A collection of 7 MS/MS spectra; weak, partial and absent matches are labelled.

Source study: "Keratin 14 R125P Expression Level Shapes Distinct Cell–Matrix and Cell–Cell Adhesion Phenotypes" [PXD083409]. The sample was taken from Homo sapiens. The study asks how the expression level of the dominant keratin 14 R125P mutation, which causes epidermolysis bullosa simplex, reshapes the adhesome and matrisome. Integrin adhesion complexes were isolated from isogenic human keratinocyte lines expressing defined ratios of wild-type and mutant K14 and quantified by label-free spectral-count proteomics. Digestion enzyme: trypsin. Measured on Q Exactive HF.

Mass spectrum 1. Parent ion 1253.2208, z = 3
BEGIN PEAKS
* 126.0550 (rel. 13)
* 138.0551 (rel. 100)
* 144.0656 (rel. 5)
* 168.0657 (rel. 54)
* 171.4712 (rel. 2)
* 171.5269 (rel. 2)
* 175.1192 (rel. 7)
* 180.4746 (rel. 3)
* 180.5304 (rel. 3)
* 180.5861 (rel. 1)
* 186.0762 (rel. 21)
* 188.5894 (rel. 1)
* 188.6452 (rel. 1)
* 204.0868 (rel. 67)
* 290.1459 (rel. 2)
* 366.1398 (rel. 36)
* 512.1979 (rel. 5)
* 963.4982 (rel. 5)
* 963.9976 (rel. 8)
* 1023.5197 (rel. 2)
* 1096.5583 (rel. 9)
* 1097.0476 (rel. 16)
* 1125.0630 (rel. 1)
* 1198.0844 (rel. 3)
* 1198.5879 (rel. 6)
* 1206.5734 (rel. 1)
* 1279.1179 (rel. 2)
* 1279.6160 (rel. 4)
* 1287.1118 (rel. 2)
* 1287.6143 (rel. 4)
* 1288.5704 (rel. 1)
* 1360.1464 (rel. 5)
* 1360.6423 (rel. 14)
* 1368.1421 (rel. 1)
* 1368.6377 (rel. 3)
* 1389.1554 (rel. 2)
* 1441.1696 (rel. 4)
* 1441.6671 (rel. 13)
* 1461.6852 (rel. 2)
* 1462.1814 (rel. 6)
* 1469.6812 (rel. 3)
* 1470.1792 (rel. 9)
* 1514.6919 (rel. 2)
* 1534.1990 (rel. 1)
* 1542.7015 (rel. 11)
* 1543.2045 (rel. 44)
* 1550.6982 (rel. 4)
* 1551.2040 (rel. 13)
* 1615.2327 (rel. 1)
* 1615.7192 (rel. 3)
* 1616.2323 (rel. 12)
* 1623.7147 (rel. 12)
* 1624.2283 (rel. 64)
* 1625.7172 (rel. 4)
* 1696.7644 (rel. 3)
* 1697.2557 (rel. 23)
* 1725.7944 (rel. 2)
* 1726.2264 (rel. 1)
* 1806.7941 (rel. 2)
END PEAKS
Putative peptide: no reliable match
Observed mass: 3756.641 Da

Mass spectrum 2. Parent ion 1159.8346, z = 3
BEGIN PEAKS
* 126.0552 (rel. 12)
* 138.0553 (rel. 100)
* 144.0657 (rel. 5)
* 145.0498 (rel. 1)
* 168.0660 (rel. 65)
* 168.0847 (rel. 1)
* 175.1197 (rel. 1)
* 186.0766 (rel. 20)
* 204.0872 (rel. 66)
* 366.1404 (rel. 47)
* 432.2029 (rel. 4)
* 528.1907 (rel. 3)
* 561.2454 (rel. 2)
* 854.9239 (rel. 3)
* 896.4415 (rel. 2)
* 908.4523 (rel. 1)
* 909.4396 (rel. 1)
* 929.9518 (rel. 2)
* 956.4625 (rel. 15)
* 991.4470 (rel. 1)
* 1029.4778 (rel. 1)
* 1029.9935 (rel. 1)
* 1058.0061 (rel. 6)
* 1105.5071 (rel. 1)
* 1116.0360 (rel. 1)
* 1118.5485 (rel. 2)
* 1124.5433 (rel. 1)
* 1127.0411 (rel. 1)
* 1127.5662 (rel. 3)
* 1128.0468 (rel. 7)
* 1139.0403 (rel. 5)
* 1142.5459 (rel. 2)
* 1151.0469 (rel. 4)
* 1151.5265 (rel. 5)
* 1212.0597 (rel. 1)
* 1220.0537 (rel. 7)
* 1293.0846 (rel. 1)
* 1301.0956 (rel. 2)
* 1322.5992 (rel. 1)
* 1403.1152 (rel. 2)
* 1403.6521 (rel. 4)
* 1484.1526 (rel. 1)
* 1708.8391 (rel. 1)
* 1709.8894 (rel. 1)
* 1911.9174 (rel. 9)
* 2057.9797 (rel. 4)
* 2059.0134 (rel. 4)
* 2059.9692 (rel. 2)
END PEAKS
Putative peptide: KTFNLN[+1768.6395]TTEVEPC[+57.0215]R
Confidence: fairly confident
Other candidates: none in contention
Error: +5.0 ppm
Observed mass: 3476.482 Da
Explained peaks:
* 138.0553 = HexNAc fragment oxonium
* 144.0657 = HexNAc fragment oxonium
* 168.0660 = HexNAc-2H2O oxonium
* 175.1197 = y1
* 186.0766 = HexNAc-H2O oxonium
* 204.0872 = HexNAc oxonium
* 366.1404 = HexHexNAc oxonium
* 432.2029 = y3
* 528.1907 = Hex2HexNAc oxonium
* 561.2454 = y4
* 854.9239 = Y0²⁺
* 956.4625 = Y1²⁺
* 991.4470 = y8
* 1029.4778 = Y1+Fuc²⁺
* 1058.0061 = Y2²⁺
* 1105.5071 = y9
* 1139.0403 = Y3²⁺
* 1220.0537 = Y4²⁺
* 1301.0956 = Y5²⁺
* 1708.8391 = Y0
* 1911.9174 = Y1
* 2057.9797 = Y1+Fuc

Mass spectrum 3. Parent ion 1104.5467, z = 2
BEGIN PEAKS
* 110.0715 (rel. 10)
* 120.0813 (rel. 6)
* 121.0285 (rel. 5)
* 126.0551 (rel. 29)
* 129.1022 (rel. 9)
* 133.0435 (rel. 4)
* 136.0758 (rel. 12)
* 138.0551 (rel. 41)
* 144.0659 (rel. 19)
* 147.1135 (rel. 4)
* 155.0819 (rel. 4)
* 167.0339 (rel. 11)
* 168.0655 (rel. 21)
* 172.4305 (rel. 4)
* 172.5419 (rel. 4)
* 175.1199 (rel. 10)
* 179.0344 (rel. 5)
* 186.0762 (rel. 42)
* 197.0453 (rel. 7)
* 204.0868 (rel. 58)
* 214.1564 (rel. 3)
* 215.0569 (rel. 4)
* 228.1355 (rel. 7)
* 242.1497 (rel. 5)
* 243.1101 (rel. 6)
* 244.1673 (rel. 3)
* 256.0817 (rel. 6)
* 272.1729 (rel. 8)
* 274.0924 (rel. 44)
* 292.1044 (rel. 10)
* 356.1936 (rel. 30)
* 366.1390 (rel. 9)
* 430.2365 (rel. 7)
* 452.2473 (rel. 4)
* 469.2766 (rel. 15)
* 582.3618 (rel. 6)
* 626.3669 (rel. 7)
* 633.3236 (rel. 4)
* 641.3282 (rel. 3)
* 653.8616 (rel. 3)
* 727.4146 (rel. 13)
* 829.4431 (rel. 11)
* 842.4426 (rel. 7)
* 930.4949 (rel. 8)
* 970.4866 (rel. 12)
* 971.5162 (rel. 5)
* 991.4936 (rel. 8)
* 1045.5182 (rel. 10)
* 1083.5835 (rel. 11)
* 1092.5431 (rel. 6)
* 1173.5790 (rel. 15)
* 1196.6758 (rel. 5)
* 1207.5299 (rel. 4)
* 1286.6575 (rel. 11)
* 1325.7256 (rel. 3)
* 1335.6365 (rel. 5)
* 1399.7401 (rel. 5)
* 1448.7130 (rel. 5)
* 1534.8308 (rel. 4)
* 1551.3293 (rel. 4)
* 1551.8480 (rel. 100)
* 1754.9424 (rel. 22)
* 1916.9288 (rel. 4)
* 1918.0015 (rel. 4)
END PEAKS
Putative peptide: INQLLQDTPVASPR and O-linked sugar of composition HexNAc1Hex1NeuAc1 (+656.228 Da), position not fixed by the fragments
Confidence: fairly confident
Other candidates: none in contention
Observed mass: 2207.079 Da
Explained peaks:
* 138.0551 = HexNAc fragment oxonium
* 144.0659 = HexNAc fragment oxonium
* 168.0655 = HexNAc-2H2O oxonium
* 175.1199 = y1
* 186.0762 = HexNAc-H2O oxonium
* 204.0868 = HexNAc oxonium
* 214.1564 = int(QL-CO)
* 228.1355 = b2
* 242.1497 = int(QL)
* 243.1101 = int(NQ)
* 272.1729 = y2
* 274.0924 = NeuAc-H2O oxonium
* 292.1044 = NeuAc oxonium
* 356.1936 = b3
* 366.1390 = HexHexNAc oxonium
* 430.2365 = y4
* 452.2473 = b4-NH3
* 469.2766 = b4
* 582.3618 = b5
* 626.3669 = y6
* 653.8616 = y12-H2O²⁺
* 727.4146 = y7
* 842.4426 = y8
* 970.4866 = y9
* 1083.5835 = y10
* 1196.6758 = y11
* 1551.8480 = Y0
* 1754.9424 = Y1

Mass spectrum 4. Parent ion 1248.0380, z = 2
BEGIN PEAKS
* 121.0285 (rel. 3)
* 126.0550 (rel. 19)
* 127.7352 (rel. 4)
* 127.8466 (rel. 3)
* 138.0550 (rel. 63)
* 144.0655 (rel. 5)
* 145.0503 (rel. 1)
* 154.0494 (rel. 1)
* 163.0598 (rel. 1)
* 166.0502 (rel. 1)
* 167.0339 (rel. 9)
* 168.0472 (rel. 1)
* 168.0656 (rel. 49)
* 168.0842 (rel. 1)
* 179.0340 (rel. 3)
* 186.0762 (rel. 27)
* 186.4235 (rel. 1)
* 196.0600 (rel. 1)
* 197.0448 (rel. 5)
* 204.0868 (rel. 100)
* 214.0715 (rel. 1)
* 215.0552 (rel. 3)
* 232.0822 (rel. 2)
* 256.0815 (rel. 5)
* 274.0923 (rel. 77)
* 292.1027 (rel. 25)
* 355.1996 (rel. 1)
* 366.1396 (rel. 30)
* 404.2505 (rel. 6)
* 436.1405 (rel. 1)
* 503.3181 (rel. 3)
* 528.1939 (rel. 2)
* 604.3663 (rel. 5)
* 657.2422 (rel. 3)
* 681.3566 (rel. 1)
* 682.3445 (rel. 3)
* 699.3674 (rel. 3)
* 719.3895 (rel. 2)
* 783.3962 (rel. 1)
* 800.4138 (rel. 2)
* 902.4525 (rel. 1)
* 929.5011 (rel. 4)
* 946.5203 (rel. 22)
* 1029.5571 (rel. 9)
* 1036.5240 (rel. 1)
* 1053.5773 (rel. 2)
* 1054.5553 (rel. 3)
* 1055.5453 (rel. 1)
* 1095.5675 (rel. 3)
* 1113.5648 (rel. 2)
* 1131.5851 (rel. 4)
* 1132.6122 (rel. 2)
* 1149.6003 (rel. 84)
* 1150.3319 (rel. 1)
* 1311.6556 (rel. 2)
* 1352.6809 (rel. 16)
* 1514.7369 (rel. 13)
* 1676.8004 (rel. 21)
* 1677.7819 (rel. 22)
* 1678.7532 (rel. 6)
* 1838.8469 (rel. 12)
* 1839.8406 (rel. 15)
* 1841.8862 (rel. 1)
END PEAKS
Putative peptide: LN[+1548.5448]DTVGVTK
Confidence: fairly confident
Other candidates: none in contention
Error: +1.4 ppm
Observed mass: 2494.061 Da
Explained peaks:
* 138.0550 = HexNAc fragment oxonium
* 144.0655 = HexNAc fragment oxonium
* 168.0656 = HexNAc-2H2O oxonium
* 186.0762 = HexNAc-H2O oxonium
* 204.0868 = HexNAc oxonium
* 274.0923 = NeuAc-H2O oxonium
* 292.1027 = NeuAc oxonium
* 366.1396 = HexHexNAc oxonium
* 404.2505 = y4
* 503.3181 = y5
* 528.1939 = Hex2HexNAc oxonium
* 604.3663 = y6
* 681.3566 = b7-H2O
* 682.3445 = b7-NH3
* 699.3674 = b7
* 719.3895 = y7
* 800.4138 = b8
* 946.5203 = Y0
* 1149.6003 = Y1
* 1352.6809 = Y2
* 1514.7369 = Y3
* 1838.8469 = Y5
* 1839.8406 = Y5 13C

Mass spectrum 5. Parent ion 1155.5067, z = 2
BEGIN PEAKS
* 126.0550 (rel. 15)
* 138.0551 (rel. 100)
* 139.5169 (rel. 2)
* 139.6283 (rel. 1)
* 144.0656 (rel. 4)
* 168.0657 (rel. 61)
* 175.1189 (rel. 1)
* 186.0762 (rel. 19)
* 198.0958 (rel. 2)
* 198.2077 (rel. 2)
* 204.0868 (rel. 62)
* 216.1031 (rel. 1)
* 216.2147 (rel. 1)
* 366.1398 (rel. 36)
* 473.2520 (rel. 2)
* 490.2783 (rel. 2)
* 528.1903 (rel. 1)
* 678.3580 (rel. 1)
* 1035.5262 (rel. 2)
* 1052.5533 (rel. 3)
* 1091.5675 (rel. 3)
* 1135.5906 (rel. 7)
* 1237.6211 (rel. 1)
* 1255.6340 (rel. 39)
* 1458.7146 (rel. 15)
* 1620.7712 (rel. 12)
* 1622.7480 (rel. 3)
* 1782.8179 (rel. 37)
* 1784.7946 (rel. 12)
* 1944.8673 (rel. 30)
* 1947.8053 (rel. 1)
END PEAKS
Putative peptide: FN[+1257.4494]ISTPAFR
Confidence: fairly confident
Other candidates: none in contention
Error: +1.9 ppm
Observed mass: 2308.999 Da
Explained peaks:
* 138.0551 = HexNAc fragment oxonium
* 144.0656 = HexNAc fragment oxonium
* 168.0657 = HexNAc-2H2O oxonium
* 175.1189 = y1
* 186.0762 = HexNAc-H2O oxonium
* 204.0868 = HexNAc oxonium
* 366.1398 = HexHexNAc oxonium
* 473.2520 = y4-NH3
* 490.2783 = y4
* 528.1903 = Hex2HexNAc oxonium
* 678.3580 = y6
* 1052.5533 = Y0
* 1255.6340 = Y1
* 1458.7146 = Y2
* 1620.7712 = Y3
* 1782.8179 = Y4
* 1944.8673 = Y5

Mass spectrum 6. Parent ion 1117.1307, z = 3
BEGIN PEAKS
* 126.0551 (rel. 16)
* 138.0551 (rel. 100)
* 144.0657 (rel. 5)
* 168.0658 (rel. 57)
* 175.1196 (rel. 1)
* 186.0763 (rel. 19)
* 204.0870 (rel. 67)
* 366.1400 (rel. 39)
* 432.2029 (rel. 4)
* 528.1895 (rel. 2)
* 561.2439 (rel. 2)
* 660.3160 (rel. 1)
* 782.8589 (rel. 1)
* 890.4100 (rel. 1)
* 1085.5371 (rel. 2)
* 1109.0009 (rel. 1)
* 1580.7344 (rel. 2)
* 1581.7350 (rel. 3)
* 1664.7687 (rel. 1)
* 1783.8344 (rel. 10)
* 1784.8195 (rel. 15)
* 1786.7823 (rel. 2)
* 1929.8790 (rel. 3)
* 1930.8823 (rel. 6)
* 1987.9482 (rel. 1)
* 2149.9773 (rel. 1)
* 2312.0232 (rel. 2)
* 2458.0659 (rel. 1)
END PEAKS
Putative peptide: TFNLN[+1768.6395]TTEVEPC[+57.0215]R
Confidence: fairly confident
Other candidates: none in contention
Error: +0.2 ppm
Observed mass: 3348.370 Da
Explained peaks:
* 138.0551 = HexNAc fragment oxonium
* 144.0657 = HexNAc fragment oxonium
* 168.0658 = HexNAc-2H2O oxonium
* 175.1196 = y1
* 186.0763 = HexNAc-H2O oxonium
* 204.0870 = HexNAc oxonium
* 366.1400 = HexHexNAc oxonium
* 432.2029 = y3
* 528.1895 = Hex2HexNAc oxonium
* 561.2439 = y4
* 660.3160 = y5
* 890.4100 = y7
* 1580.7344 = Y0
* 1581.7350 = Y0 13C
* 1783.8344 = Y1
* 1929.8790 = Y1+Fuc
* 1930.8823 = Y1+Fuc 13C

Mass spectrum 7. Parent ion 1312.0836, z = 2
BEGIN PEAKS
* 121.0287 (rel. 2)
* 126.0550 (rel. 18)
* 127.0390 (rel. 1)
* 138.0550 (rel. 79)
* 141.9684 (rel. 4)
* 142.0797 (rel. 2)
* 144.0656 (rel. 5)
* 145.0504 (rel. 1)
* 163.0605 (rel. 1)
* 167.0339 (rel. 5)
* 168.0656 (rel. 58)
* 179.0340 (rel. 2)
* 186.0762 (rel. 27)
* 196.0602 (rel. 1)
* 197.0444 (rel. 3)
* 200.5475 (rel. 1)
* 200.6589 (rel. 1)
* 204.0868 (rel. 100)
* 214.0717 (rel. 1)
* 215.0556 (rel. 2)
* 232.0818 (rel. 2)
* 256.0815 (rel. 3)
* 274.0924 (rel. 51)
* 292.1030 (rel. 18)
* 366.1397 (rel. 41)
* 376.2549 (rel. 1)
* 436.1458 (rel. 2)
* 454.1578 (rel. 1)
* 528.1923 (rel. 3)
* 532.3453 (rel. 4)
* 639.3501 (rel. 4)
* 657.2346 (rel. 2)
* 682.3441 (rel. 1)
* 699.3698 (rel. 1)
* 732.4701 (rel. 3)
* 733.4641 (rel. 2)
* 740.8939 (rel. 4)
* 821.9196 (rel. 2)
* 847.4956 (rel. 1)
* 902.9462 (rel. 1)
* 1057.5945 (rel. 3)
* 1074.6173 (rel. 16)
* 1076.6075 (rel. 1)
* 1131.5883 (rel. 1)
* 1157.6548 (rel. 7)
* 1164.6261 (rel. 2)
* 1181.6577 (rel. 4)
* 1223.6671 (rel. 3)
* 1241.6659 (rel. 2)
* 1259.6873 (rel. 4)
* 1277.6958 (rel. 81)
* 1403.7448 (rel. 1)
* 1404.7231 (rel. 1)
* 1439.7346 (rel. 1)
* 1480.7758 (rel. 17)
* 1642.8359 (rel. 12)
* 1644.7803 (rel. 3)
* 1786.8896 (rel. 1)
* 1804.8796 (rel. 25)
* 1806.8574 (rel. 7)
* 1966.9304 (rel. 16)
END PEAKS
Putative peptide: LN[+1548.5448]DTVGVTKK
Confidence: fairly confident
Other candidates: none in contention
Error: -0.1 ppm
Observed mass: 2622.153 Da
Explained peaks:
* 138.0550 = HexNAc fragment oxonium
* 144.0656 = HexNAc fragment oxonium
* 168.0656 = HexNAc-2H2O oxonium
* 186.0762 = HexNAc-H2O oxonium
* 204.0868 = HexNAc oxonium
* 274.0924 = NeuAc-H2O oxonium
* 292.1030 = NeuAc oxonium
* 366.1397 = HexHexNAc oxonium
* 376.2549 = y3
* 528.1923 = Hex2HexNAc oxonium
* 532.3453 = y5
* 639.3501 = Y1²⁺
* 657.2346 = HexHexNAcNeuAc oxonium
* 682.3441 = b7-NH3
* 699.3698 = b7
* 732.4701 = y7
* 740.8939 = Y2²⁺
* 821.9196 = Y3²⁺
* 847.4956 = y8
* 902.9462 = Y4²⁺
* 1074.6173 = Y0
* 1277.6958 = Y1
* 1480.7758 = Y2
* 1642.8359 = Y3
* 1804.8796 = Y4
* 1966.9304 = Y5